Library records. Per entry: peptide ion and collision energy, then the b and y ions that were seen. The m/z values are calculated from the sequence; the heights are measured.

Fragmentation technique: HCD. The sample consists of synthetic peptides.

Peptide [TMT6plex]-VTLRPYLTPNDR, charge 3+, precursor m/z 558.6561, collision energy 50
175.119:100 y1+, 251.124:2 y4++, 290.146:6 y2+, 329.239:36 b1+, 350.239:7 b4++, 398.766:3 b5++, 404.189:3 y3+, 430.286:50 b2+, 480.297:10 b6++, 501.242:21 y4+,
536.839:5 b7++, 543.370:14 b3+, 587.363:3 b8++, 602.289:8 y5+, 715.373:6 y6+, 878.437:4 y7+, 975.489:9 y8+

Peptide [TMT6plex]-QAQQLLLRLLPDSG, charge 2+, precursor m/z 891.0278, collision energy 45
163.071:5 y2+, 358.229:95 b1+, 375.151:24 y4+, 429.266:47 b2+, 557.324:56 b3+, 590.872:13 b8++, 685.383:100 b4+, 757.420:4 y7+, 798.467:68 b5+, 870.504:6 y8+,
911.551:37 b6+, 983.588:5 y9+, 1024.635:13 b7+, 1096.672:5 y10+, 1423.827:7 y13+

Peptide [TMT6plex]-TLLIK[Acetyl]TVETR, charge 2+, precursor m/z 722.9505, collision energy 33
175.119:27 y1+, 276.167:100 y2+, 331.218:38 b1+, 405.209:4 y3+, 420.791:7 b5++, 444.302:30 b2+, 471.315:5 b6++, 504.278:4 y4+, 557.386:33 b3+, 605.325:8 y5+,
635.895:1 b9++, 670.470:24 b4+, 775.431:11 y6+, 840.576:12 b5+, 888.515:10 y7+, 941.623:6 b6+, 1001.599:9 y8+, 1040.692:3 b7+, 1114.683:10 y9+, 1169.734:12 b8+,
1270.782:3 b9+

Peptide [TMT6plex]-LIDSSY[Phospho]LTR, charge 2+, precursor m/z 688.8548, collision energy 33
175.119:82 y1+, 276.167:13 y2+, 343.254:67 b1+, 389.251:4 y3+, 456.338:33 b2+, 571.365:100 b3+, 658.397:13 b4+, 719.312:4 y5+, 745.429:12 b5+, 806.344:79 y6+,
921.371:29 y7+, 988.459:19 b6+, 1034.455:35 y8+, 1101.543:16 b7+, 1202.591:16 b8+

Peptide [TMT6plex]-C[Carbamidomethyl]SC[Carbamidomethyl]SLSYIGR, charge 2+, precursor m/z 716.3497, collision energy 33
175.119:100 y1+, 232.140:29 y2+, 345.224:12 y3+, 390.201:58 b1+, 477.233:16 b2+, 508.288:13 y4+, 595.320:27 y5+, 637.264:18 b3+, 724.296:35 b4+, 795.436:20 y7+,
837.380:37 b5+, 924.412:64 b6+, 955.467:14 y8+, 1042.499:40 y9+, 1087.475:44 b7+, 1200.559:13 b8+, 1257.581:12 b9+

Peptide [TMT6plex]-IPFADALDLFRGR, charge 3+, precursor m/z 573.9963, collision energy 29
175.119:3 y1+, 232.140:3 y2+, 324.701:58 y5++, 343.254:36 b1+, 382.214:2 y6++, 438.756:2 y7++, 474.275:100 y8++, 531.788:2 y9++, 535.310:2 y4+, 567.307:2 y10++,
587.375:5 b3+, 648.394:3 y5+, 658.413:3 b4+, 689.367:52 y12++, 744.924:2 b11++, 763.421:3 y6+, 773.440:31 b5+, 844.477:5 b6+, 1072.588:8 b8+

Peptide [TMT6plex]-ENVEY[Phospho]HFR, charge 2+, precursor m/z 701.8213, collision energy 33
175.119:100 y1+, 322.187:26 y2+, 359.213:48 b1+, 459.246:12 y3+, 473.256:24 b2+, 541.231:32 b6++, 572.324:17 b3+, 614.766:17 b7++, 701.367:74 b4+, 831.319:10 y5+,
930.387:9 y6+, 944.396:13 b5+, 1044.430:17 y7+, 1081.455:12 b6+, 1228.524:17 b7+

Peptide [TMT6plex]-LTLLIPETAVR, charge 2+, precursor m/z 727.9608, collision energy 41
175.119:60 y1+, 274.187:6 y2+, 343.254:44 b1+, 345.224:7 y3+, 444.302:44 b2+, 446.272:40 y4+, 557.386:64 b3+, 575.315:2 y5+, 670.470:100 b4+, 672.367:43 y6+,
783.554:56 b5+, 785.452:17 y7+, 898.536:18 y8+, 1009.649:4 b7+, 1011.620:15 y9+, 1112.667:32 y10+, 1181.734:2 b9+

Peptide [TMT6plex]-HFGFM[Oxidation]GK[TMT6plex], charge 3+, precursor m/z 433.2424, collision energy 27
257.652:6 b2++, 286.163:31 b3++, 290.670:19 y3++, 359.697:41 b4++, 364.204:11 y4++, 367.229:28 b1+, 376.276:11 y1+, 392.715:2 y5++, 433.297:100 y2+, 461.726:3 b6++,
466.249:5 y6++, 514.298:7 b2+, 571.319:28 b3+, 580.333:16 y3+, 718.387:15 b4+, 727.401:1 y4+, 784.422:1 y5+

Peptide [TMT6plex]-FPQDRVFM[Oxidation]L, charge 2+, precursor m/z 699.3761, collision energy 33
279.137:8 y2+, 377.239:100 b1+, 426.206:7 y3+, 437.243:19 b5++, 474.291:2 b2+, 486.777:6 b6++, 511.260:3 y8++, 525.274:2 y4+, 560.311:13 b7++, 602.350:9 b3+,
633.829:18 b8++, 681.375:22 y5+, 717.377:35 b4+, 1021.514:48 y8+, 1119.615:2 b7+

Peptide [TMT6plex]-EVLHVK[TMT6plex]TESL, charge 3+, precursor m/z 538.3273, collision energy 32
110.071:61 immonium H, 132.102:4 y1+, 219.134:12 y2+, 354.716:100 b4++, 359.213:6 b1+, 403.745:2 y5++, 404.250:19 b5++, 449.224:3 y4+, 453.279:1 y6++, 458.281:19 b2+,
521.808:10 y7++, 571.365:69 b3+, 582.879:26 b6++, 633.403:2 b7++, 697.924:5 b8++, 708.424:11 b4+, 741.440:1 b9++, 806.482:24 y5+, 807.493:9 b5+, 905.551:14 y6+,
1042.609:2 y7+

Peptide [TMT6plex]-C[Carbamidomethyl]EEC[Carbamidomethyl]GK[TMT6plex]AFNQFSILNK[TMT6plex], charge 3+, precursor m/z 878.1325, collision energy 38
376.276:100 y1+, 390.201:15 b1+, 490.319:60 y2+, 519.243:19 b2+, 603.403:50 y3+, 611.802:26 b6++, 647.320:26 b7++, 648.286:16 b3+, 716.487:17 y4+, 720.854:15 b8++,
777.876:28 b9++, 803.519:28 y5+, 808.317:8 b4+, 841.905:28 b10++, 915.439:14 b11++, 958.955:28 b12++, 1015.497:8 b13++, 1078.646:8 y7+, 1192.689:9 y8+, 1222.596:5 b6+,
1293.633:5 b7+

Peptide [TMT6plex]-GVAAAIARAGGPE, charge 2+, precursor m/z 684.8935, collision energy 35
148.060:14 y1+, 245.113:100 y2+, 287.192:52 b1+, 302.135:32 y3+, 359.156:13 y4+, 386.260:83 b2+, 430.193:15 y5+, 457.297:51 b3+, 470.301:45 b8++, 505.819:8 b9++,
528.334:44 b4+, 534.330:14 b10++, 562.841:22 b11++, 586.294:6 y6+, 599.371:59 b5+, 611.367:22 b12++, 657.331:19 y7+, 712.456:49 b6+, 770.416:15 y8+, 783.493:19 b7+,
841.453:24 y9+, 912.490:34 y10+, 983.527:53 y11+, 1082.595:17 y12+

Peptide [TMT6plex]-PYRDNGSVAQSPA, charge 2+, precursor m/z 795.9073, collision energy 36
187.108:100 y2+, 274.140:31 y3+, 466.743:2 b6++, 490.286:3 b2+, 510.259:13 b7++, 559.793:21 b8++, 595.312:35 b9++, 659.336:81 y7+, 702.857:39 b11++, 751.383:4 b12++,
761.414:10 b4+, 875.457:4 b5+, 932.479:3 b6+, 1019.511:6 b7+, 1118.579:8 b8+, 1189.616:22 b9+, 1317.675:15 b10+, 1404.707:10 b11+